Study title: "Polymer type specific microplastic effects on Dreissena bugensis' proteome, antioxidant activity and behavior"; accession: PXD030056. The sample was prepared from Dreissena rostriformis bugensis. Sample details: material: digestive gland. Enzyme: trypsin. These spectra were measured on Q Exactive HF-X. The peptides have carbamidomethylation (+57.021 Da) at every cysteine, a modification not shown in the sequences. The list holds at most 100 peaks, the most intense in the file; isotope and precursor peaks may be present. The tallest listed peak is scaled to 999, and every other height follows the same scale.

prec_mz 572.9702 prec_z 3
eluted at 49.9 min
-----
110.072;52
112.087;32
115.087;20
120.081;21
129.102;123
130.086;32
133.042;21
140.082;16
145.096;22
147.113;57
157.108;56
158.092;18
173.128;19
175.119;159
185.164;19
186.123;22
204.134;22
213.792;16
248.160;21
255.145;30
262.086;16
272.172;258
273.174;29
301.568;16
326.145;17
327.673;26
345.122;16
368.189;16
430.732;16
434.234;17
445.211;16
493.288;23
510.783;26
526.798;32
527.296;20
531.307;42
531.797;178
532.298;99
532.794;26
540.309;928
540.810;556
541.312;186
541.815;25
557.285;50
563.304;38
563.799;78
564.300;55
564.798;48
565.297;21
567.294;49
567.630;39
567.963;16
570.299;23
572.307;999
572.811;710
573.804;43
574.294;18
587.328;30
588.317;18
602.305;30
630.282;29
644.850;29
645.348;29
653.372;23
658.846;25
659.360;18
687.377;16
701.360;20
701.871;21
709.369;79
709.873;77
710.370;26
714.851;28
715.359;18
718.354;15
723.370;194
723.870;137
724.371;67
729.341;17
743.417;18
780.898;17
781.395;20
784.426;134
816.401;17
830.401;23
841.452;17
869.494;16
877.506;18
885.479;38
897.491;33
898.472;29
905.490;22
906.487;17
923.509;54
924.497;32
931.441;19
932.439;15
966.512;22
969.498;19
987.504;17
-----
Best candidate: RYCVRPNSGIIEPR (near certain)
Mods: only the fixed ones
Theoretical neutral mass: 1715.8890 Da
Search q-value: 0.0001
Source protein: MSP domain-containing protein (DPMN_178182, A0A9D4IJM6)
Protein positions: 51-64
Precursor neutral mass: 1715.889 Da
Residues whose order the peaks leave open: Y2-R5, N7-I10
Peak identities: 272.172 y2, 723.370 b12^2+, 175.119 y1, 723.870 b12^2+ M+1, 724.371 b12^2+ M+2, 157.108 y1-H2O, 567.294 precursor-NH3^3+, 567.630 precursor-NH3^3+ M+1, 885.479 y8, 112.087 imm R-NH3, 602.305 b10^2+, 255.145 y2-NH3, 273.174 y2 M+1, 714.851 b12-NH3^2+, 658.846 b11^2+, 133.042 imm C(cam), 781.395 y13^2+ M+1, 158.092 y1-NH3, 715.359 b12-NH3^2+ M+1, 434.234 y8-H2O^2+, 780.898 y13^2+, 567.963 precursor-NH3^3+ M+2, 368.189 b5^2+